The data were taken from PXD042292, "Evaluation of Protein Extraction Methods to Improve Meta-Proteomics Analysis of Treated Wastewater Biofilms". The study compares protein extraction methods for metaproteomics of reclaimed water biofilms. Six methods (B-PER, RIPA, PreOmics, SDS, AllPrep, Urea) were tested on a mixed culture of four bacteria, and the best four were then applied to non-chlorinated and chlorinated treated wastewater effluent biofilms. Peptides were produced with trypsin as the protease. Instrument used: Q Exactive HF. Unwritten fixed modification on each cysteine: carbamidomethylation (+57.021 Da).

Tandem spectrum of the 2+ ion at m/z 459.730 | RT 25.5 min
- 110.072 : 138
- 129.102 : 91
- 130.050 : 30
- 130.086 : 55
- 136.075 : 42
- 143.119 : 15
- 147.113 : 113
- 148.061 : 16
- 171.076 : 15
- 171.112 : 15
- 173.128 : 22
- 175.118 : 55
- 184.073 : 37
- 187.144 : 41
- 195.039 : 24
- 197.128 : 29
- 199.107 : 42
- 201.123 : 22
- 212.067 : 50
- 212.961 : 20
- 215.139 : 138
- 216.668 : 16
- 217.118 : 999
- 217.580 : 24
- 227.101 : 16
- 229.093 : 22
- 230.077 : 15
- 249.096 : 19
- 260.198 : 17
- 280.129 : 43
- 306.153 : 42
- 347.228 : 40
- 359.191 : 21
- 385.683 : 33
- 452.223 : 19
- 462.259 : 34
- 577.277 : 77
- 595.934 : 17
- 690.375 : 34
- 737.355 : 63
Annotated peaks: 147.113: y1, 129.102: y1-H2O, 577.277: y5, 130.086: y1-NH3, 212.067: b2-NH3, 347.228: y3, 690.375: y6, 462.259: y4, 229.093: b2, 260.198: y2
Possible peptides:
1) NNLDDSIK, probability 99%
PTMs: none | Formula: C37H63N11O16 | Theoretical neutral mass: 917.4454 Da | Intensity explained: 21% | Backbone bonds with an ion: 6 of 7 | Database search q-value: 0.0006 | From protein: DNA protection during starvation protein (dps, S7WU61) | Species: Acinetobacter junii | Observed mass: 917.445 Da